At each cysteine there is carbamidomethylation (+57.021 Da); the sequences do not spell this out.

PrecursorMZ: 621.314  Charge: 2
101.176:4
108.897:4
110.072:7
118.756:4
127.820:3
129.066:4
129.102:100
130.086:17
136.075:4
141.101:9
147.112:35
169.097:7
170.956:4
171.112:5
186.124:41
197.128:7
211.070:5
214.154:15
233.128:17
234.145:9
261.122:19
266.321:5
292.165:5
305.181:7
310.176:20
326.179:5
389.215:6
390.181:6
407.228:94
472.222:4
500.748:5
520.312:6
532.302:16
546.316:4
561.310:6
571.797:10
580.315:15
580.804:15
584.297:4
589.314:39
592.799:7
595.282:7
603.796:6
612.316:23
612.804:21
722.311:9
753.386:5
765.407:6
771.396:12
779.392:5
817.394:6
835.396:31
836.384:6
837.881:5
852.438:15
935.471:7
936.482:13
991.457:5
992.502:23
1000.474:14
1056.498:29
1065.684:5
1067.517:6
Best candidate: GKGM[+15.9949]SSSALPYK
Reliability: 99%
Chemical formula: C53H88N14O18S | Explained intensity: 70%
Matched peaks: 129.102 y1-H2O; 130.086 y1-NH3; 136.075 Y immonium; 147.112 y1; 169.097 b2-NH3; 186.124 b2; 233.128 int(PY-CO); 261.122 int(PY); 292.165 y2-H2O; 310.176 y2; 326.179 b4-CH4SO; 389.215 y3-H2O; 390.181 b4; 407.228 y3; 520.312 y4; 589.314 prec-CH4SO^2; 592.799 y11^2; 612.316 prec-H2O^2; 612.804 prec-NH3^2; 722.311 b8; 765.407 y7; 771.396 b9-CH4SO; 817.394 b9-H2O; 835.396 b9; 852.438 y8; 992.502 y10-CH4SO; 1056.498 y10

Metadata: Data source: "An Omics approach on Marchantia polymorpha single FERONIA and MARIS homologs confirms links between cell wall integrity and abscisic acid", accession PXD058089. Sample species: Marchantia polymorpha. Recorded for this sample: run type: fraction series; material: thallus with rhizoids; pooled conditions: Tak-1, Tak-2, Mpfer-1, Mpmri-1; extract: strong cation exchange fractionation; fraction: SCX fraction 8. Protease: trypsin. Acquisition: HCD on Q Exactive Plus.